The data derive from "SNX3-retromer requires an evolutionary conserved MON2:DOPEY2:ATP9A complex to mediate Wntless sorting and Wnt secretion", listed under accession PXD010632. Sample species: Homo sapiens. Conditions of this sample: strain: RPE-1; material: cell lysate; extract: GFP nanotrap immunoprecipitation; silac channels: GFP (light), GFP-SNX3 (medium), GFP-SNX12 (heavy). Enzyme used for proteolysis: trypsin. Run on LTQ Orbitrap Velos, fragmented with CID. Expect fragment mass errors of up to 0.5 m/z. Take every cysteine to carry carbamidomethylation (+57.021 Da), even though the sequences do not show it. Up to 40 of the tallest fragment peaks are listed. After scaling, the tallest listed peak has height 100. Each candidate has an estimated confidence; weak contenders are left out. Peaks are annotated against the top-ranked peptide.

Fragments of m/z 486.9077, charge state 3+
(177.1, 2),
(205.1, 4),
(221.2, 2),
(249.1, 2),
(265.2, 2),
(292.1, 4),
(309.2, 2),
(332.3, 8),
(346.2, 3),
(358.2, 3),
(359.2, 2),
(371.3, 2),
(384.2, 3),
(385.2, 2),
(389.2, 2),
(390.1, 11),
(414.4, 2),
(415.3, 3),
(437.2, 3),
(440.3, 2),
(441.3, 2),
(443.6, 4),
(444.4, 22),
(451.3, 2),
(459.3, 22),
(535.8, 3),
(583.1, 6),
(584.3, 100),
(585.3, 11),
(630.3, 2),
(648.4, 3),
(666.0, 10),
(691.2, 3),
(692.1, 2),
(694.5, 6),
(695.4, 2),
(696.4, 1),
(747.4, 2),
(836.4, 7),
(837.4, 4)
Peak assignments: {"b3": 292.1, "y2": 332.3, "y5^2": 346.2, "b4-H2O": 371.3, "b4": 389.2, "y9^3": 390.1, "y10^3": 444.4, "y8^2": 535.8, "y9^2": 584.3, "y10^2": 666.0, "y5": 691.2, "y5 isotope": 692.1, "y11^2": 694.5}
Hits:
1. AGYPLEHPFDFR(+10) [firm, 99%]
Explained intensity: 64%
Bonds covered: 6 of 11
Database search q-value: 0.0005
Organism: Homo sapiens
Residues the ladder does not order: L5-H7, P8-D10, F11-R12